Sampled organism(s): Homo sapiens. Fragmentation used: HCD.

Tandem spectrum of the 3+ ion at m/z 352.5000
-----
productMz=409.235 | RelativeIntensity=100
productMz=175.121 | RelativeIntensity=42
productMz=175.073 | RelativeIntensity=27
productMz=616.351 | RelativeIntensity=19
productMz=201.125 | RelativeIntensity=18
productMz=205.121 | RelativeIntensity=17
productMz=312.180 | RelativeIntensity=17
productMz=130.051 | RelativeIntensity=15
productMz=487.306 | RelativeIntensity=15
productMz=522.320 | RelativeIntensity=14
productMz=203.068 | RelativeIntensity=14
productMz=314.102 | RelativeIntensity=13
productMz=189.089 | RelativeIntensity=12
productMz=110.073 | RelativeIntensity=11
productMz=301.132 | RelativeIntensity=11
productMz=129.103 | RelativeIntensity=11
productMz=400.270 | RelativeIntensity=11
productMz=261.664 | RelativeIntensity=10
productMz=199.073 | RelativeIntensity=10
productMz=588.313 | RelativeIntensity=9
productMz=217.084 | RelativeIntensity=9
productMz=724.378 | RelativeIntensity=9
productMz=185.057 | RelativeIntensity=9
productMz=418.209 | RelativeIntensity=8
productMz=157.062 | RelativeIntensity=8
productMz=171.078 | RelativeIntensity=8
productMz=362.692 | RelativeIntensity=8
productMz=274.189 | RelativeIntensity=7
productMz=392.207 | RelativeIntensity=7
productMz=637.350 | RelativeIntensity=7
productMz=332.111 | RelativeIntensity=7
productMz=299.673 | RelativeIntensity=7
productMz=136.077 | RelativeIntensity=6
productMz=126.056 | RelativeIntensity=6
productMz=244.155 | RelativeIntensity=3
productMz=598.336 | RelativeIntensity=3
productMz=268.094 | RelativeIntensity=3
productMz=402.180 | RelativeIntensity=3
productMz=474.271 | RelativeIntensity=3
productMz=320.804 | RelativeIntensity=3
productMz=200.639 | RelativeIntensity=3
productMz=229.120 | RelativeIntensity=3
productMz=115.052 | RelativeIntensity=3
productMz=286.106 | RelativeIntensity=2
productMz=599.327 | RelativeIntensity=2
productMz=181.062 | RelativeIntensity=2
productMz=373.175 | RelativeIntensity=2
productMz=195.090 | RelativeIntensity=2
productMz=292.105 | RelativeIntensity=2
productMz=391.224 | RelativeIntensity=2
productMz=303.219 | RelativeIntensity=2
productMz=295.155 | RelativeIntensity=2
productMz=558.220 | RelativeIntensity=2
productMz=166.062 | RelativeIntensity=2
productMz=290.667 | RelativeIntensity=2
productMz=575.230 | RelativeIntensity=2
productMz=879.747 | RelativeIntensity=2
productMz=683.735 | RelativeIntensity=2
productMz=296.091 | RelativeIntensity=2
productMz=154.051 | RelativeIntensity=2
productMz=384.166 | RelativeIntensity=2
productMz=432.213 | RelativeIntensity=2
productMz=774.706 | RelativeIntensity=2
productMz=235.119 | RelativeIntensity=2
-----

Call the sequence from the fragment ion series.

Precursor m/z 352.5000, charge 3+, neutral mass 1054.478 Da.

Reading from the C-terminal end, the y series starts at water plus a proton (19.018):
y1 175.121: +156.103 = R
y2 312.180: +137.059 = H
y3 409.235: +97.055 = P
y4 522.320: +113.085 = L/I
y5 637.350: +115.030 = D
y6 724.378: +87.028 = S
From the last y ion to the whole peptide (MH+): 331.11 = a gap of unknown composition

b ions: N-terminus first, starting mass one proton (1.007):
b2 203.068: +202.061 = maybe A + M, or D + S; order not shown
b3 332.111: +129.043 = E

Combined: [202.061 Da]ESDLPHR. These steps give only the mass of each gap. L is written for L/I.

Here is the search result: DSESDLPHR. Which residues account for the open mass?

Gap 202.061 -> DS (202.059)
The peptide's calculated mass is 1054.468 Da.

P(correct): 0.99
Fragment annotation: 110.073 is imm. H | 175.073 is a2 | 175.121 is y1 | 185.057 is b2-18 | 189.089 is internal-SE-28 | 199.073 is internal-SE-18 | 201.125 is internal-DL-28 | 203.068 is b2 | 205.121 is y3(2+) | 217.084 is internal-SE | 229.120 is internal-DL | 235.119 is internal-PH | 261.664 is y4(2+) | 295.155 is y2-17 | 312.180 is y2 | 314.102 is b3-18 | 332.111 is b3 | 362.692 is y6(2+) | 391.224 is y3-18 | 392.207 is y3-17 | 409.235 is y3 | 418.209 is y7-18(2+) | 522.320 is y4 | 637.350 is y5 | 724.378 is y6